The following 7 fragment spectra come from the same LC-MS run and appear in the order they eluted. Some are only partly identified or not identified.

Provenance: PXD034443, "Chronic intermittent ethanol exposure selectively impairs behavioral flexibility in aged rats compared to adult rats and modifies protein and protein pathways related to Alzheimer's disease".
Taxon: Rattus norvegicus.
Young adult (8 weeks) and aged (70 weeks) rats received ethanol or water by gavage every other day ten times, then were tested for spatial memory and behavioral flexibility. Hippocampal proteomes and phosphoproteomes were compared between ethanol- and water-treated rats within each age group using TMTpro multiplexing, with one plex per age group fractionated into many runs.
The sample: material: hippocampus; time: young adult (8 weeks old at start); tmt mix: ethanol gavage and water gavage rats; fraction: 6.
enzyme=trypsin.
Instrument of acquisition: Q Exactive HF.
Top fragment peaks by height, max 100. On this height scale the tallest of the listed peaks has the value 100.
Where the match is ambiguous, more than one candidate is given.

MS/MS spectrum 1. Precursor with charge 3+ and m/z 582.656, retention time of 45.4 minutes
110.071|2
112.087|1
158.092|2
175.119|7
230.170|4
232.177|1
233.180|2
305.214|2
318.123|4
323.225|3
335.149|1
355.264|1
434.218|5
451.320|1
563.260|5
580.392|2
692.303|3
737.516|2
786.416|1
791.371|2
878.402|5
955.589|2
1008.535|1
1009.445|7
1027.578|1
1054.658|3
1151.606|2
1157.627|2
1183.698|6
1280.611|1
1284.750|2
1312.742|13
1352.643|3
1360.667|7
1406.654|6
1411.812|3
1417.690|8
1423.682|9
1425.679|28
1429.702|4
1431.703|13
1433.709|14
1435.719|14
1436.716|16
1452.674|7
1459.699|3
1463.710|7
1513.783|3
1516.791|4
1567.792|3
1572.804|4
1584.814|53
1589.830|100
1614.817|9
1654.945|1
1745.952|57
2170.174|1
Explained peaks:
  175.119 y1
  335.149 y2
  434.218 y3
  563.260 y4
  692.303 y5
  791.371 y6
  878.402 y7
  1009.445 y8
  737.516 b1
  955.589 b3
  1054.658 b4
  1183.698 b5
  1312.742 b6
  1411.812 b7
  158.092 y1-NH3
  318.123 y2-NH3
  1284.750 a6
  1745.952 p
  112.087 imm. R-NH3
  305.214 intact tag
First choice: (+304.21)-K(+304.21)MSVEEVC(+57.02)R, probability 90%

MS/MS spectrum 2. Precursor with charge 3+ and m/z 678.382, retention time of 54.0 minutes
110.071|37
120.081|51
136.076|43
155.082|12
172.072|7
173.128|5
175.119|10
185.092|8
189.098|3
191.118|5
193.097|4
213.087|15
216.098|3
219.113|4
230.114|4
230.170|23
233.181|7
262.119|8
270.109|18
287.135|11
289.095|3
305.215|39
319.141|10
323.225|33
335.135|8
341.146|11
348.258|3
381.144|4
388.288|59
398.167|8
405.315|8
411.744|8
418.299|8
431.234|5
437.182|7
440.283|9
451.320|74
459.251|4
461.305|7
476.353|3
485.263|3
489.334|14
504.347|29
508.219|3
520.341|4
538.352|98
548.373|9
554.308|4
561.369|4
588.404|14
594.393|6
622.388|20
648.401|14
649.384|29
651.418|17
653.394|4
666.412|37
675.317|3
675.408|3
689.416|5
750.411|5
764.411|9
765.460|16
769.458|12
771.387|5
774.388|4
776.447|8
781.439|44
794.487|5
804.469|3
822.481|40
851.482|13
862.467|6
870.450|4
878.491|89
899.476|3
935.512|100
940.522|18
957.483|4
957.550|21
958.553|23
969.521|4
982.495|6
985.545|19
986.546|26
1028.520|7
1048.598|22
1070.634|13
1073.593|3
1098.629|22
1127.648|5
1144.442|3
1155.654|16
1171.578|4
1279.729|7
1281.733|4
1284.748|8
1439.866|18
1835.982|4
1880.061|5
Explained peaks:
  451.320 y1
  538.352 y2
  666.412 y3
  781.439 y4
  878.491 y5
  935.512 y6
  1048.598 y7
  504.347 b2
  651.418 b3
  765.460 b4
  822.481 b5
  411.744 b5²⁺
  985.545 b6
  1098.629 b7
  1155.654 b8
  520.341 y2-H2O
  648.401 y3-H2O
  649.384 y3-NH3
  764.411 y4-NH3
  431.234 y5-NH3²⁺
  459.251 y6-H2O²⁺
  804.469 b5-H2O
  405.315 a1
  476.353 a2
  794.487 a5
  957.550 a6
  1070.634 a7
  155.082 GP internal
  172.072 NG internal
  185.092 PD-CO internal
  191.118 AF-CO internal
  213.087 PD internal
  216.098 QS internal
  219.113 AF internal
  262.119 FN internal
  270.109 GPD internal
  319.141 FNG internal
  335.135 NGY internal
  341.146 PDQ internal
  398.167 GPDQ internal
  120.081 imm. F
  136.076 imm. Y
  305.215 intact tag
  958.553 a6 isotope
First choice: K(+304.21)AFNGYLGPDQSK(+304.21), probability 95%

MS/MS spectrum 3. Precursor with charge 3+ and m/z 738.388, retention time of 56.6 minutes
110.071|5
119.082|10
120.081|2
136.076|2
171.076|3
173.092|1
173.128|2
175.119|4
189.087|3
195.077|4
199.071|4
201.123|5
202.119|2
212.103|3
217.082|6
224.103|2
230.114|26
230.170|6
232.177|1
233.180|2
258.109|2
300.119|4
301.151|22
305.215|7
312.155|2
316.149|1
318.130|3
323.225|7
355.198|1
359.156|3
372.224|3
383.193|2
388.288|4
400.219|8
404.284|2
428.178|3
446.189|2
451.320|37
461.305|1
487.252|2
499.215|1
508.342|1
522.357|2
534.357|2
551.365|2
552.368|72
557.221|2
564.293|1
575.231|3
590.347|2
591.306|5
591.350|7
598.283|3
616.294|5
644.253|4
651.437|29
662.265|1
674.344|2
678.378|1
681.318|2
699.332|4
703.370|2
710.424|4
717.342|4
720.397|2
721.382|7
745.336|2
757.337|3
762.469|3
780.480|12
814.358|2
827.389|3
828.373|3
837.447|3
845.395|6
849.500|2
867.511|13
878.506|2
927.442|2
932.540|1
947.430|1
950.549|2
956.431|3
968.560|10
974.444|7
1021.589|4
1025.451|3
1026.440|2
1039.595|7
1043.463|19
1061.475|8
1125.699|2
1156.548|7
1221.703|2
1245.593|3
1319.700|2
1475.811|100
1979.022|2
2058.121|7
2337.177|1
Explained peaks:
  451.320 y1
  552.368 y2
  651.437 y3
  780.480 y4
  867.511 y5
  968.560 y6
  1039.595 y7
  230.114 b2
  301.151 b3
  400.219 b4
  487.252 b5
  616.294 b6
  717.342 b7
  845.395 b8
  974.444 b9
  1061.475 b10
  1245.593 b12
  534.357 y2-H2O
  762.469 y4-H2O
  849.500 y5-H2O
  950.549 y6-H2O
  1021.589 y7-H2O
  1221.703 y9-H2O
  212.103 b2-H2O
  383.193 b4-NH3
  598.283 b6-H2O
  699.332 b7-H2O
  827.389 b8-H2O
  828.373 b8-NH3
  956.431 b9-H2O
  1043.463 b10-H2O
  1156.548 b11-H2O
  202.119 a2
  372.224 a4
  171.076 TS-H2O internal
  173.092 AT internal
  173.128 SL-CO internal
  189.087 TS internal
  199.071 SE-H2O internal
  201.123 SL internal
  217.082 SE internal
  258.109 QE internal
  300.119 SET-H2O internal
  316.149 VSE internal
  318.130 SET internal
  359.156 ETQ internal
  446.189 SETQ internal
  305.215 intact tag
First choice: TQAVSETQESLATSEVTK(+304.21), probability 99%

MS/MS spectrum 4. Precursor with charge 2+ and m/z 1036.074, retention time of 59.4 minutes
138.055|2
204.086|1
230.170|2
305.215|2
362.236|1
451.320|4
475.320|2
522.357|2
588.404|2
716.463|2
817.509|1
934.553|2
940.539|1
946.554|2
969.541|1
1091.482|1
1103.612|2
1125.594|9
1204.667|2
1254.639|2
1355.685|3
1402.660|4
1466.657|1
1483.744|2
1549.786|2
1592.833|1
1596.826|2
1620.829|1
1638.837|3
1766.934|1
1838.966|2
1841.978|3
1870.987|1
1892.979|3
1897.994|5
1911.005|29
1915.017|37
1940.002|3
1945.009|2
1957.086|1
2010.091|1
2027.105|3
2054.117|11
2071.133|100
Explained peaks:
  451.320 y1
  522.357 y2
  1103.612 y7
  1254.639 y8
  1355.685 y9
  1483.744 y10
  1596.826 y11
  362.236 b1
  475.320 b2
  588.404 b3
  716.463 b4
  817.509 b5
  1549.786 b11
  1620.829 b12
  1592.833 a12
  2071.133 p
  305.215 intact tag
First choice: (+304.21)-GLLQTEPQNNQAK(+304.21) and a sodium ion in place of a proton (+21.982 Da), position not fixed by the fragments, probability 40%; alternatively another sequence or form, probability 60%

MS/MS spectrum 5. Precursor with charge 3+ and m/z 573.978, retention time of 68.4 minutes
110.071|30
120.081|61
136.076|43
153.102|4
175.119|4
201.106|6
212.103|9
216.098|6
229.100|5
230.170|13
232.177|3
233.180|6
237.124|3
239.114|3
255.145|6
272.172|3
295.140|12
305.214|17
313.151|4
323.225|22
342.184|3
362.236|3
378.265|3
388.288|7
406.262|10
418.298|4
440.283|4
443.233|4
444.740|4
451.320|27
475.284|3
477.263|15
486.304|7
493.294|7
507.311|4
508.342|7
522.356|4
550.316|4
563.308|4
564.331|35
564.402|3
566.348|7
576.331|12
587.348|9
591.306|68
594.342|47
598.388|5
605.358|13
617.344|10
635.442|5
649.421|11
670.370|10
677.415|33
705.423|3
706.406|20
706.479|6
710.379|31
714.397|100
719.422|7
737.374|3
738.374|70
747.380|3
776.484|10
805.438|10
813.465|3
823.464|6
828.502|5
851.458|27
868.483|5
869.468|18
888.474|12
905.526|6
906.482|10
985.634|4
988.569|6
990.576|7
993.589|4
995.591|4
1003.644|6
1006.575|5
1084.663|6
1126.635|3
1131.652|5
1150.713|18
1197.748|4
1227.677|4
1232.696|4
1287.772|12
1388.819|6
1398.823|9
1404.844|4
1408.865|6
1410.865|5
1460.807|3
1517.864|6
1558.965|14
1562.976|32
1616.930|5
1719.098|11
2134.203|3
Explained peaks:
  451.320 y1
  508.342 y2
  605.358 y3
  706.406 y4
  869.468 y5
  362.236 b1
  477.263 b2
  591.306 b3
  738.374 b4
  851.458 b5
  587.348 y3-H2O
  563.308 a3
  710.379 a4
  823.464 a5
  120.081 imm. F
  136.076 imm. Y
  305.214 intact tag
First choice: (+304.21)-GDNFLYTN(-17.03)GK(+304.21), probability 75%; alternatively another sequence or form, probability 25%

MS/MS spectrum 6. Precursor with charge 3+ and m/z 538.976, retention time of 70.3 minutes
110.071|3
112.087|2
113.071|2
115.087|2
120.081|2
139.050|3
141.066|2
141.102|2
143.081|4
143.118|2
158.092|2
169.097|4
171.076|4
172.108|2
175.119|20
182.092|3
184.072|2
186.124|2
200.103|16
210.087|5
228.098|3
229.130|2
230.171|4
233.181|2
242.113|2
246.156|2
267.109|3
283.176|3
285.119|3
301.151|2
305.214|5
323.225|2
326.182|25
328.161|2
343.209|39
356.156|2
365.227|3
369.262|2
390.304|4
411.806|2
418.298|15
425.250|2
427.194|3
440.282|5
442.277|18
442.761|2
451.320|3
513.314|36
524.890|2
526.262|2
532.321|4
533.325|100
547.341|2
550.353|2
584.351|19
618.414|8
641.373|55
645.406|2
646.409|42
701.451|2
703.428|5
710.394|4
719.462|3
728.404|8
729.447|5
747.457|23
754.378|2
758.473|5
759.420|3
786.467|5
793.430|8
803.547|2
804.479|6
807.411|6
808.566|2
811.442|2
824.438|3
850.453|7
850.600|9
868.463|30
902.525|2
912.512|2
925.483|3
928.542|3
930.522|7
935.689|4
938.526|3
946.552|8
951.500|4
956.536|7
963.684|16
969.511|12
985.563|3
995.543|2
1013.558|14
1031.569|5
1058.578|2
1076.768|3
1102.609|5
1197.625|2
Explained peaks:
  175.119 y1
  246.156 y2
  343.209 y3
  172.108 y3²⁺
  442.277 y4
  513.314 y5
  584.351 y6
  641.373 y7
  728.404 y8
  811.442 y9
  868.463 y10
  969.511 y11
  1197.625 y13
  418.298 b1
  533.325 b2
  646.409 b3
  747.457 b4
  804.479 b5
  1031.569 b8
  1102.609 b9
  158.092 y1-NH3
  229.130 y2-NH3
  326.182 y3-NH3
  425.250 y4-NH3
  710.394 y8-H2O
  793.430 y9-H2O
  850.453 y10-H2O
  951.500 y11-H2O
  729.447 b4-H2O
  786.467 b5-H2O
  956.536 b7-H2O
  1013.558 b8-H2O
  390.304 a1
  618.414 a3
  719.462 a4
  113.071 GT(-18.01)-CO internal
  115.087 AA-CO internal
  141.066 GT(-18.01) internal
  141.102 PA-CO internal
  143.081 AA internal
  169.097 PA internal
  171.076 T(-18.01)S internal
  200.103 GAA internal
  210.087 GT(-18.01)S-H2O internal
  228.098 GT(-18.01)S internal
  242.113 TGT(-18.01) internal
  285.119 GT(-18.01)SG internal
  112.087 imm. R-NH3
  305.214 intact tag
First choice: (+304.21)-LDLTGT(-18.01)SGAAVPAR, probability 85%; alternatively another sequence or form, probability 15%

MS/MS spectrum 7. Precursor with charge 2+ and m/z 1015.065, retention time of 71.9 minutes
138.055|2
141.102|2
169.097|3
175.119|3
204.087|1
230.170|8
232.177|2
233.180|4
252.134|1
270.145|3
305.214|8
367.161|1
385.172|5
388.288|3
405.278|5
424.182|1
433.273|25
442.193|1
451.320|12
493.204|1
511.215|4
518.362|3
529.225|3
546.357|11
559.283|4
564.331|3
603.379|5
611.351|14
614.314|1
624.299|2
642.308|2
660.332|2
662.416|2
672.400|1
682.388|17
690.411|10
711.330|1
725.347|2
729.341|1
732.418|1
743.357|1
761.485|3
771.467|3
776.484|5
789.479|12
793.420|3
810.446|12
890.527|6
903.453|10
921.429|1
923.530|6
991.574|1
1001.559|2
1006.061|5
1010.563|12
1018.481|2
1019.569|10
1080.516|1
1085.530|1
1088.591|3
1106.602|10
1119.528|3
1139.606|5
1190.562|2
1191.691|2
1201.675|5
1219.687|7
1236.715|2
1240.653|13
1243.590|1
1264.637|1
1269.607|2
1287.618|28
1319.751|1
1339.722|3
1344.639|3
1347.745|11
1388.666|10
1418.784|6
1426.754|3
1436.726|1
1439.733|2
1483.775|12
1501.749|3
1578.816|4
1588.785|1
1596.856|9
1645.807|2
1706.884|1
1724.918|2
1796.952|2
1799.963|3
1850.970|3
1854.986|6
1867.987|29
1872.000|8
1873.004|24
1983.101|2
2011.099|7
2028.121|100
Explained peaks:
  451.320 y1
  611.351 y2
  682.388 y3
  810.446 y4
  923.530 y5
  1010.563 y6
  1139.606 y7
  1240.653 y8
  1339.722 y9
  1426.754 y10
  1483.775 y11
  1596.856 y12
  433.273 b1
  546.357 b2
  603.379 b3
  690.411 b4
  789.479 b5
  890.527 b6
  1019.569 b7
  1106.602 b8
  1219.687 b9
  1347.745 b10
  1418.784 b11
  1578.816 b12
  793.420 y4-NH3
  672.400 b4-H2O
  771.467 b5-H2O
  1001.559 b7-H2O
  1088.591 b8-H2O
  1201.675 b9-H2O
  405.278 a1
  518.362 a2
  662.416 a4
  761.485 a5
  991.574 a7
  1191.691 a9
  1319.751 a10
  1006.061 p-H2O²⁺
  305.214 intact tag
First choice: (+304.21)-QIGSVTESLQAC(+57.02)K(+304.21), probability 65%; alternatively (+304.21)-QIGSVTESIQAC(+57.02)K(+304.21), probability 30%
The sequence fits with Ile and with Leu.